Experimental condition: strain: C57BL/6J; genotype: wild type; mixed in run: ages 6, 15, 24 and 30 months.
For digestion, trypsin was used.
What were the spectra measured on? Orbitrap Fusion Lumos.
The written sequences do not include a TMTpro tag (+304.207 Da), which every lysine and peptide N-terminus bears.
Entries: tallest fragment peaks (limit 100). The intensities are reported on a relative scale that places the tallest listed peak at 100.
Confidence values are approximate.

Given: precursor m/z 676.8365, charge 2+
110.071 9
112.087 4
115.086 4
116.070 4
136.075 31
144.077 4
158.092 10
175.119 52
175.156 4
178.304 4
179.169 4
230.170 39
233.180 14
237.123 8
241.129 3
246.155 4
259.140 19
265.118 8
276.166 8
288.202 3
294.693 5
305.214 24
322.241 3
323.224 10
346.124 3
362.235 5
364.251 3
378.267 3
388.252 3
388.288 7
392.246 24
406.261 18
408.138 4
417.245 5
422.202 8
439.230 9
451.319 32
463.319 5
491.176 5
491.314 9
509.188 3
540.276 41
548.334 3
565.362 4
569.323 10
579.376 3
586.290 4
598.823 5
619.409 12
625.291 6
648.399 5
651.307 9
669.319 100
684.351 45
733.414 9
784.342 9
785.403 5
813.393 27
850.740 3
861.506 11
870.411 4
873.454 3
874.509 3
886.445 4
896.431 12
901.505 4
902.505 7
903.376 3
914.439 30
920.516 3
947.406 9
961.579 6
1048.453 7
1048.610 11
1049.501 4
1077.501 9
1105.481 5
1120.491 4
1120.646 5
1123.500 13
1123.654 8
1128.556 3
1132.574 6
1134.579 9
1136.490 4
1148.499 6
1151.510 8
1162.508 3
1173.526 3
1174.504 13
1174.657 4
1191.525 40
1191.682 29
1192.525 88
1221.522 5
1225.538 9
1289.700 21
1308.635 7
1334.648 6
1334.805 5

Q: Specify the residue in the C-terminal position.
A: R = arginine.

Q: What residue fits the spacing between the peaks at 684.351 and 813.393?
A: Gap: 129.042 | Match: glutamate (E) | Residue mass: 129.043

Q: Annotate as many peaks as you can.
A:
| m/z | ion |
|---|---|
| 669.319 | y5 |
| 175.119 | y1 |
| 684.351 | b3 |
| 540.276 | y4 |
| 136.075 | Y immonium |
| 914.439 | b5 |
| 813.393 | b4 |
| 305.214 | cleaved tag |
| 259.140 | y2-NH3 |
| 406.261 | b1 |
| 896.431 | b5-H2O |
| 158.092 | y1-NH3 |
| 569.323 | b2 |
| 784.342 | y6 |
| 947.406 | y7 |
| 1077.501 | b6 |
| 439.230 | y3 |
| 651.307 | y5-H2O |
| 276.166 | y2 |
| 422.202 | y3-NH3 |
| 785.403 | a4 |
| 112.087 | R-NH3 immonium |
| 886.445 | a5 |
| 408.138 | internal YDE |
| 378.267 | a1 |
| 346.124 | internal DET |
| 509.188 | internal YDET |

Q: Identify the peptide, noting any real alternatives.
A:
1. TYDETYTR 99%

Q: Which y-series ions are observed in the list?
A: y1, y2, y3, y4, y5, y6 and y7.

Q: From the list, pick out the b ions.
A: b1, b2, b3, b4, b5 and b6.

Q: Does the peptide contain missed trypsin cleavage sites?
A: No site was missed.

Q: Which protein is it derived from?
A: Protein phosphatase 1 regulatory subunit 12A (Ppp1r12a, Q9DBR7), residues 759 to 766.